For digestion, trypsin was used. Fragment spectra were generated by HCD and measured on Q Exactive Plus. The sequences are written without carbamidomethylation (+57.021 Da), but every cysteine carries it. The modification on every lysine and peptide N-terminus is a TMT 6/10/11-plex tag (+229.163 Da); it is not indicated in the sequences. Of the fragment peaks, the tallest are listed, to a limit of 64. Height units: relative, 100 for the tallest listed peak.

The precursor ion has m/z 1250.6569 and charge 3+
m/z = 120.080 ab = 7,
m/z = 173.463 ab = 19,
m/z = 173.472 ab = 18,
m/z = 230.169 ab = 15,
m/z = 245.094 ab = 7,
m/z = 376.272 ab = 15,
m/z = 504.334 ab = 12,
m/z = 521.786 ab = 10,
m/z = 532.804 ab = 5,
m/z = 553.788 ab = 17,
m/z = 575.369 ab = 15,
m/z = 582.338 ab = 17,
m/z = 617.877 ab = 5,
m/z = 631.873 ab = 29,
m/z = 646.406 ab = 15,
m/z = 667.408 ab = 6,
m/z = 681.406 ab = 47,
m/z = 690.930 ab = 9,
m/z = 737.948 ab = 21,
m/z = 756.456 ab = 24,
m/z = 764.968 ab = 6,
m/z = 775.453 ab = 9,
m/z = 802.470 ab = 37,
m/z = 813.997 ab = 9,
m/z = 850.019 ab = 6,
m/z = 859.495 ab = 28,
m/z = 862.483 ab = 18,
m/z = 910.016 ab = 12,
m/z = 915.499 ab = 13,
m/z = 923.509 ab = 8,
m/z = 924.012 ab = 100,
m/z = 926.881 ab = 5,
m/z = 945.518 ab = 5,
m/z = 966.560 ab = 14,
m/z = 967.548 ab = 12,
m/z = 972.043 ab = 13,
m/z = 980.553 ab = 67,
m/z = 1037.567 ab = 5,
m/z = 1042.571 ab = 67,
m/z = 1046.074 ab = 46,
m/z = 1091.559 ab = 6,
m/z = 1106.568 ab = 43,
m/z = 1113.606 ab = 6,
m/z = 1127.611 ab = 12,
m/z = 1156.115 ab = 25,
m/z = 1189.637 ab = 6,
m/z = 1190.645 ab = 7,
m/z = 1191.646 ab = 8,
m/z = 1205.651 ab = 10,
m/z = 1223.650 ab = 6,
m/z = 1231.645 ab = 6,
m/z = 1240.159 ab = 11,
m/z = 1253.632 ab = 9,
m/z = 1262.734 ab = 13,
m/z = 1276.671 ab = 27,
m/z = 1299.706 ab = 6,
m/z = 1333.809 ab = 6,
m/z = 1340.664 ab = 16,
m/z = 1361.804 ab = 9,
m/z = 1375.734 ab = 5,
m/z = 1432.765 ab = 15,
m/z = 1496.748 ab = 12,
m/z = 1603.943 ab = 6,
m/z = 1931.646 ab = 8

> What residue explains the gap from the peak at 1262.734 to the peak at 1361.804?
A gap of 99.070 fits valine (V), residue mass 99.068.

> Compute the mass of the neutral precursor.
The m/z less the proton mass (1.00728), all multiplied by 3, is 3748.949 Da.

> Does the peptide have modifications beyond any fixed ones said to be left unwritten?
Yes. Present: oxidation on M24.

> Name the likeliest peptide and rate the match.
AAIRDPNPVVVLENELMYGVSFPM(ox)SEAAQK
Chance of being right: 0.99

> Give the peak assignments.
Imm-F = 120.080, whole tag = 230.169, internal-PM(ox) = 245.094, y1 = 376.272, y2 = 504.334, y8-CH4SO 2+ = 521.786, b8 2+ = 532.804, y8 2+ = 553.788, y3 = 575.369, b9 2+ = 582.338, b10 2+ = 631.873, y4 = 646.406, b11 2+ = 681.406, b12 2+ = 737.948, b5 = 756.456, y5 = 775.453, b13 2+ = 802.470, b14 2+ = 859.495, y6 = 862.483, b15-NH3 2+ = 915.499, b15 2+ = 924.012, y7-CH4SO = 945.518, b7 = 967.548, b16-NH3 2+ = 972.043, b16 2+ = 980.553, b17-NH3 2+ = 1037.567, y8-CH4SO = 1042.571, b17 2+ = 1046.074, y8 = 1106.568, b18 2+ = 1127.611, b19 2+ = 1156.115, y9-CH4SO = 1189.637, y9-CH4SO isotope = 1190.645, y9-CH4SO 2nd isotope = 1191.646, b20 2+ = 1205.651, b21-H2O 2+ = 1240.159, y9 = 1253.632, b10 = 1262.734, y10-CH4SO = 1276.671, a11 = 1333.809, y10 = 1340.664, b11 = 1361.804, y11-CH4SO = 1375.734, y12-CH4SO = 1432.765, y12 = 1496.748, b13 = 1603.943

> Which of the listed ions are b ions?
b5, b7, b8, b9, b10, b11, b12, b13, b14, b15, b16, b17, b18, b19 and b20.

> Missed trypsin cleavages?
Number missed: 1, directly after R4.

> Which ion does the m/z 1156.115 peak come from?
m/z 1156.115 is due to b19 2+, that is, the first 19 residues (AAIRDPNPVVVLENELMYG), charge 2+.

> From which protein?
Pyruvate dehydrogenase E1 component subunit beta, mitochondrial (CTHT_0006350, G0RYE0, Chaetomium thermophilum), residues 212 to 241.